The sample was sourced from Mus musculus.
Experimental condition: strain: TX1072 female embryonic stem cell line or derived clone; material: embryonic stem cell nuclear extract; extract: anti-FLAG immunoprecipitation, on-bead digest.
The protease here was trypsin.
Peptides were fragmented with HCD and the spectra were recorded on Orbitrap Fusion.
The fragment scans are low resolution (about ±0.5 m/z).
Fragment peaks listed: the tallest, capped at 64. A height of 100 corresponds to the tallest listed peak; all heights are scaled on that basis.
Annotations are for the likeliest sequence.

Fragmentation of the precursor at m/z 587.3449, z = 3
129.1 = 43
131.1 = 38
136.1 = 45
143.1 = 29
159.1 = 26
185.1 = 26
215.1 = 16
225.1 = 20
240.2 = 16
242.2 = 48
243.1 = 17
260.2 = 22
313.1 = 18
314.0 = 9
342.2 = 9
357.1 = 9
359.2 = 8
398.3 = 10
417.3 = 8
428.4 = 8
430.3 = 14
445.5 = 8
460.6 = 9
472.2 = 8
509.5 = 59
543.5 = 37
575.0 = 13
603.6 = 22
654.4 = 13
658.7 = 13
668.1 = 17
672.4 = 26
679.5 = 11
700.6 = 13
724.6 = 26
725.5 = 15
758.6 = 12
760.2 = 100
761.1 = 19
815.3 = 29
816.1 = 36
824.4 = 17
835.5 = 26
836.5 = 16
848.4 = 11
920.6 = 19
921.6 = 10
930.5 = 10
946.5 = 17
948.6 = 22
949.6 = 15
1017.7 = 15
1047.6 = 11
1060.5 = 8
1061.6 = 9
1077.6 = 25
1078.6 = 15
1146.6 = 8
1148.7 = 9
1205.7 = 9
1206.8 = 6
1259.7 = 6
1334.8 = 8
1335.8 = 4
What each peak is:
y_2	260.2
y_4	430.3
y_5	543.5
y_6	672.4
y_7	835.5
y_8	948.6
y_9	1077.6
y_10	1205.7
y_10^2+	603.6
y_11	1334.8
y_11^2+	668.1
y_11^3+	445.5
y_12^2+	724.6
y_13^2+	760.2
y_14^2+	824.4
b_2	242.2
b_3	313.1
b_6^2+	342.2
y_1-H2O	129.1
y_6-H2O	654.4
b_2-NH3	225.1
imm(Y)	136.1
y_7 M+1	836.5
y_8 M+1	949.6
y_9 M+1	1078.6
y_10 M+1	1206.8
y_11 M+1	1335.8
Proposed peptide: LQAIEKELYELGLLK, 0.99
Modifications: none | Formula: C82H138N18O24 | Monoisotopic mass: 1759.0131 Da | Share of listed intensity explained: 52% | Cleavages seen: 12 of 14 | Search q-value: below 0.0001 | Species: Mus musculus | Order not shown by the fragments: G12-L13, L14-K15